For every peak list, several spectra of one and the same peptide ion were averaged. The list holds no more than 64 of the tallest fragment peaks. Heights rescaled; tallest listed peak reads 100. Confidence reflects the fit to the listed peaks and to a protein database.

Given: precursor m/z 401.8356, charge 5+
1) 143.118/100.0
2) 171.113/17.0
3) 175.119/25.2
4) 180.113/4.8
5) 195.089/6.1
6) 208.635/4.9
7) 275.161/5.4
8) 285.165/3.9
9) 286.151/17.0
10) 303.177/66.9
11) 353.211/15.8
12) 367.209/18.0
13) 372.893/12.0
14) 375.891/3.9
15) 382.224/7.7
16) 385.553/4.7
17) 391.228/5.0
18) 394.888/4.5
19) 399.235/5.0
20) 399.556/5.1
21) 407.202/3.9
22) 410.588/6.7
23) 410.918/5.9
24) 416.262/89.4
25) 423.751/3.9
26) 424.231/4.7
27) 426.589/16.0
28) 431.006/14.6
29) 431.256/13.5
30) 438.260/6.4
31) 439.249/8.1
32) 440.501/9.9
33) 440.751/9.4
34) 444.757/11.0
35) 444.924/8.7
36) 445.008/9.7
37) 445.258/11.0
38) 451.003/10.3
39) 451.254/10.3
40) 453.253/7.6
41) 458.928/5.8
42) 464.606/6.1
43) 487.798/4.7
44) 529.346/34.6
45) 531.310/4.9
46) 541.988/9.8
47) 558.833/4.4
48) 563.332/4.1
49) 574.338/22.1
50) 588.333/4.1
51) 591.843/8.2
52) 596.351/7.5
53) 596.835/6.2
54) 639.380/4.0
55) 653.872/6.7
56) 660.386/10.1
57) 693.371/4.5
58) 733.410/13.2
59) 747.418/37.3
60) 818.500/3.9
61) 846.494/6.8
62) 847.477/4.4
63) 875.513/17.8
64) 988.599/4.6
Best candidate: GLNPTRAIGHIKSMLLQR
Estimated probability: 99%
PTMs: none | Chemical formula: C87H153N29O23S
Peaks accounted for: {"a2": 143.12, "y3": 416.26, "y2": 303.18, "y6": 747.42, "y4": 529.35, "y1": 175.12, "y15+++": 574.34, "y7": 875.51, "b2": 171.11, "y2-NH3": 286.15, "y5": 660.39, "y14+++": 541.99, "b9++": 440.75, "y10++": 591.84, "int PTRAIG": 596.35, "y7++": 438.26, "int GH": 195.09, "y3-NH3": 399.24, "y3++": 208.64, "y8": 988.60, "b7-NH3": 693.37, "y9++": 563.33, "y2-H2O": 285.17, "y9+++": 375.89}

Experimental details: The material is from Escherichia coli. Fragmentation = HCD.